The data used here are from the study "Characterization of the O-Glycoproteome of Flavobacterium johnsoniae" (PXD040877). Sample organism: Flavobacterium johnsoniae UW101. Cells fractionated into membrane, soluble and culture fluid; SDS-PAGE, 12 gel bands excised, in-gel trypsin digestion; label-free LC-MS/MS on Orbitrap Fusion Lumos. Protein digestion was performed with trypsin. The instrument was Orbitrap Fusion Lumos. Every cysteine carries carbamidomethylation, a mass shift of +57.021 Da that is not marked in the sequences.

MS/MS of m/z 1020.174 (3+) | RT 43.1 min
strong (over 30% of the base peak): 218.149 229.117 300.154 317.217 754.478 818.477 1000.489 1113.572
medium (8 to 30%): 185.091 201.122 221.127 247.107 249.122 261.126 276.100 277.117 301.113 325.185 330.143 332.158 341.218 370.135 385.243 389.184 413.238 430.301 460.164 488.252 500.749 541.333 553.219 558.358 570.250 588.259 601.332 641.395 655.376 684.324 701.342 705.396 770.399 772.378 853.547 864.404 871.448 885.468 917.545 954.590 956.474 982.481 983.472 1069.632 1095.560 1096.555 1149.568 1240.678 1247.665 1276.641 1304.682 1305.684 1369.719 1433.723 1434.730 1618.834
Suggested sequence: IDALKNDTEIYTTFEGDNTVLM[Oxidation]QLVAK - 99%
PTMs: oxidation on M22; Matched intensity: 81%; Bonds covered: 20 of 26; Protein: acyl-CoA oxidase (Fjoh_3394, A5FEF7); Protein's organism: Flavobacterium johnsoniae; Neutral mass: 3057.500 Da
Identified fragments:
218.149: y2+
317.217: y3+
430.301: y4+
558.358: y5+
705.396: y6+
818.477: y7+
917.545: y8+
1247.665: y11+
1304.682: y12+
1433.723: y13+
229.117: b2+
300.154: b3+
413.238: b4+
541.333: b5+
655.376: b6+
770.399: b7+
871.448: b8+
1000.489: b9+
500.749: b9++
1113.572: b10+
1276.641: b11+
641.395: y6-CH4SO+
754.478: y7-CH4SO+
853.547: y8-CH4SO+
954.590: y9-CH4SO+
1240.678: y12-CH4SO+
1369.719: y13-CH4SO+
982.481: b9-H2O+
983.472: b9-NH3+
1095.560: b10-H2O+
1096.555: b10-NH3+
201.122: a2+
385.243: a4+
221.127: int TF-CO
249.122: int TF
261.126: int LM[Oxidation]
276.100: int M[Oxidation]Q
277.117: int FE
341.218: int QLV
389.184: int LM[Oxidation]Q
460.164: int NDTE
488.252: int VLM[Oxidation]Q
1305.684: y12+ isotope
1434.730: y13+ isotope